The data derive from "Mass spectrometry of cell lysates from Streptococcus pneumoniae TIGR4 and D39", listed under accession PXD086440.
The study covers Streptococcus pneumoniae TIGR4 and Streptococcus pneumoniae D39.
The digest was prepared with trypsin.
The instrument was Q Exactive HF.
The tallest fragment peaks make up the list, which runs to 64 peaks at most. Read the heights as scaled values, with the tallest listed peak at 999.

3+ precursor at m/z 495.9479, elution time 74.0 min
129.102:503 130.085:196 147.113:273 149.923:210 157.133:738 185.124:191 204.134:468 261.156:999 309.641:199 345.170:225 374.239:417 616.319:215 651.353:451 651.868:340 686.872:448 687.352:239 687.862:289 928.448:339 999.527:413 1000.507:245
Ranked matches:
1. LAGMRPIMLELGGK [90%]
PTMs: none
Elemental formula: C65H116N18O17S2
Calculated mass: 1484.8207 Da
Share of listed intensity explained: 64%
Backbone bonds with an ion: 6 of 13
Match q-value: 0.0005
Protein match: NADP-dependent glyceraldehyde-3-phosphate dehydrogenase (gapN, A0A0H2ZNN4)
Residues: 240-253
Taxon: Streptococcus pneumoniae
Neutral mass: 1484.822 Da
Stretches of unproven order: G3-E10
Peak annotations:
y1-H2O: 129.102
y1-NH3: 130.085
y1: 147.113
a2: 157.133
y2: 204.134
y3: 261.156
internal GMR: 345.170
y4: 374.239
y12²⁺: 651.353
y13²⁺: 686.872